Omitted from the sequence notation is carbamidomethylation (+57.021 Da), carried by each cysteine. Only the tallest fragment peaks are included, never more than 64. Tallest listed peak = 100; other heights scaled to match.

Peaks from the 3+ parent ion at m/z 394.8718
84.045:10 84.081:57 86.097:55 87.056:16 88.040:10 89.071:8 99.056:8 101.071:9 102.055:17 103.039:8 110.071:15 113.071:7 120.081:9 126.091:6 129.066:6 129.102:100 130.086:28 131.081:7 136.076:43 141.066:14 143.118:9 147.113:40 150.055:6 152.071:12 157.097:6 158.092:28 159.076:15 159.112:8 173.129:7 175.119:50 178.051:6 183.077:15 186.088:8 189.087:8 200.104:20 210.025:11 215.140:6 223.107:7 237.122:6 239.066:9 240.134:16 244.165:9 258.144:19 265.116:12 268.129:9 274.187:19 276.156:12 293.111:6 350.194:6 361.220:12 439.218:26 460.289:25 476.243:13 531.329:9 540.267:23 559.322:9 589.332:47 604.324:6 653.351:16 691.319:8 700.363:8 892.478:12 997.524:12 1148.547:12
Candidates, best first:
1. NASEKLTYEK: 99%
Modifications: none; Formula: C51H83N13O19; Precursor error: +0.6 ppm; Protein match: Post-transcriptional regulator MKT1 (MKT1, P40850); Taxon: Saccharomyces cerevisiae; Precursor neutral mass: 1181.594 Da; Order not shown by the fragments: N1-A2, S3-K5
What each peak is: {"immonium E-H2O": 84.045, "immonium K-NH3": 84.081, "immonium L/I": 86.097, "a1+": 87.056, "immonium E": 102.055, "y1-H2O+": 129.102, "y1-NH3+": 130.086, "immonium Y": 136.076, "y1+": 147.113, "a2+": 158.092, "b2+": 186.088, "y2-H2O+": 258.144, "y2+": 276.156, "y3+": 439.218, "y4+": 540.267, "y5+": 653.351, "y7-H2O+": 892.478, "y8+": 997.524}

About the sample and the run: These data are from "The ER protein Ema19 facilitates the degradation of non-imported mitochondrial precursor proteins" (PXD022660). Species in the dataset: Chlamydomonas reinhardtii and Saccharomyces cerevisiae. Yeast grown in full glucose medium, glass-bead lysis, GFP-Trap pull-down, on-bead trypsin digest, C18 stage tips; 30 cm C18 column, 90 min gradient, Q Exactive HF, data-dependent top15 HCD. Conditions of this sample: material: cell lysate; medium: full medium with 2% glucose; extract: GFP-Trap co-immunoprecipitation, on-bead tryptic digest. enzyme=trypsin. Measured on Q Exactive HF. Charge deconvolution was applied to those fragments whose charge was readable.